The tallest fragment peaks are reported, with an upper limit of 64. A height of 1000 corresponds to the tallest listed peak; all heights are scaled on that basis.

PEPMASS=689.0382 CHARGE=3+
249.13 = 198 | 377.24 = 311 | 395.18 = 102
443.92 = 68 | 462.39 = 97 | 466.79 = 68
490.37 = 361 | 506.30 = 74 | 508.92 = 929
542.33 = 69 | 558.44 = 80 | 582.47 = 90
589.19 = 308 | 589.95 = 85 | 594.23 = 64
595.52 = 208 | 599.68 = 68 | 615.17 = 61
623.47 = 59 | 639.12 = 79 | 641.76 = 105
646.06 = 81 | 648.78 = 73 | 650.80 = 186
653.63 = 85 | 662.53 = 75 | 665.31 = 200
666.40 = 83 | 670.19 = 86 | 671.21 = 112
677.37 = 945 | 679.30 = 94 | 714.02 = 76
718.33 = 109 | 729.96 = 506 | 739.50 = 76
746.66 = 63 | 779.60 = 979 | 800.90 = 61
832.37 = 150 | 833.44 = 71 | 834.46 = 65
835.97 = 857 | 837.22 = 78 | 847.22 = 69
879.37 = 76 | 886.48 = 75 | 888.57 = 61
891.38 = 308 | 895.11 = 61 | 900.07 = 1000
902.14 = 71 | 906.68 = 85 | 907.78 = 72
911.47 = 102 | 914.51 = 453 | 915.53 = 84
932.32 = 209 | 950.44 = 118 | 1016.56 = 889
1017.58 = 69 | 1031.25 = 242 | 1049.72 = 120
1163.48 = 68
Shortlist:
1. EHQIVETLVPGLKDEVMK | 0.99
Modifications: none | Formula: C91H153N23O29S | Calculated mass: 2064.0925 Da | Neutral mass: 2064.093 Da | Residues whose order the peaks leave open: P10-D14, V16-K18
Interpreted peaks:
377.24  y3 +VMK
506.30  y4 +E
1016.56  y9
508.92  y9(2+)
558.44  y10(2+) +V
615.17  y11(2+) +L
665.31  y12(2+) +T
729.96  y13(2+) +E
779.60  y14(2+) +V
835.97  y15(2+) +I
900.07  y16(2+) +Q
646.06  y17(3+) +H
395.18  b3 +EHQ
950.44  b8
1049.72  b9 +V
249.13  b2-18
718.33  b6-18
714.02  b13-18(2+)
1017.58  y9 isotope

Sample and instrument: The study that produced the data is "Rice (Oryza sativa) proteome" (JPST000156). The sample material stems from Oryza sativa. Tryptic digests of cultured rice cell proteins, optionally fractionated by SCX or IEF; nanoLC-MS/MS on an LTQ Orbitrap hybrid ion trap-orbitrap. Conditions of this sample: material: undifferentiated cultured cells; extract: tryptic digest. The digest was prepared with trypsin. Which instrument? LTQ Orbitrap. MS2 resolution: low (0.5 m/z tolerance).